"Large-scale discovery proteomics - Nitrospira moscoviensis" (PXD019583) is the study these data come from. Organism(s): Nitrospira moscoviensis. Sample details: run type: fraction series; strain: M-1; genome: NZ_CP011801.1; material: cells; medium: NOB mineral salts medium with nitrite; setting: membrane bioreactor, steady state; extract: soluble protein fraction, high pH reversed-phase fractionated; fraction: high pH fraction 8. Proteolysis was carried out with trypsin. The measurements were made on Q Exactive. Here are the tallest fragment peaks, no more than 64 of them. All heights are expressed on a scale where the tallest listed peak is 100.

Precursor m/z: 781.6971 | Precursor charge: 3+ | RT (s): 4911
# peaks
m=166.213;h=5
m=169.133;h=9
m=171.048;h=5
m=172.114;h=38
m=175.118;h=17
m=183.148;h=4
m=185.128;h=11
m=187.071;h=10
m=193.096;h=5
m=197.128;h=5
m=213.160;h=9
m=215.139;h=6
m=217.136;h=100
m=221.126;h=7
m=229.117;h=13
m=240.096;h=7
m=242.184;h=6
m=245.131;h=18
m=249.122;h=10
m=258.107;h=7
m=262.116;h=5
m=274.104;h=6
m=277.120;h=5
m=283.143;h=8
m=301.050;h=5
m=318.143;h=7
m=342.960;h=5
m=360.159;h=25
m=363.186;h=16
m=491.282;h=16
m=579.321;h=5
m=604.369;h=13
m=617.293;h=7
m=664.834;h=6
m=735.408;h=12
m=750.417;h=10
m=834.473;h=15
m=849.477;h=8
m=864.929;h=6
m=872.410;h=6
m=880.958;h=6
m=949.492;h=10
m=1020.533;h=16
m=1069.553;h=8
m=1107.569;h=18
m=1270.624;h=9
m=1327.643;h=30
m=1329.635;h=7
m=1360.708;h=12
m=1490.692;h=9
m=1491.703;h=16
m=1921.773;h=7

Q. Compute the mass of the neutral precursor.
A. Using (m/z − 1.00728) × 3, the mass is 2342.069 Da.

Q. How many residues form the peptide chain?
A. It has 21 residues.

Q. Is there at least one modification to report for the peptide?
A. No modifications to list.

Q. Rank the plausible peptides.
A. {"MLDASSTFYGYSADVMLKSEK": "99%"}

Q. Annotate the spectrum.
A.
  187.07 internal DA
  217.14 a2
  221.13 internal TF-CO
  229.12 internal LD
  242.18 internal LK
  245.13 b2
  249.12 internal TF
  274.10 internal DAS
  360.16 b3
  363.19 y3
  491.28 y4
  604.37 y5
  735.41 y6
  834.47 y7
  949.49 y8
  1020.53 y9
  1107.57 y10
  1270.62 y11
  1327.64 y12
  1490.69 y13

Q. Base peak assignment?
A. m/z 217.136 represents a2, namely the first 2 residues (ML), charge 1+, minus CO.

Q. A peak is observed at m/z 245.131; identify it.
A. Peak at m/z 245.131, assigned b2: the first 2 residues (ML), charge 1+.

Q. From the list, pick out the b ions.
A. b2 and b3.

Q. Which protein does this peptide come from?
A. Putative Nitrite oxidoreductase, alpha subunit (NITMOv2_4534, A0A0K2GIY8), residues 773 to 793; the same sequence is also encoded elsewhere (other genes: 1).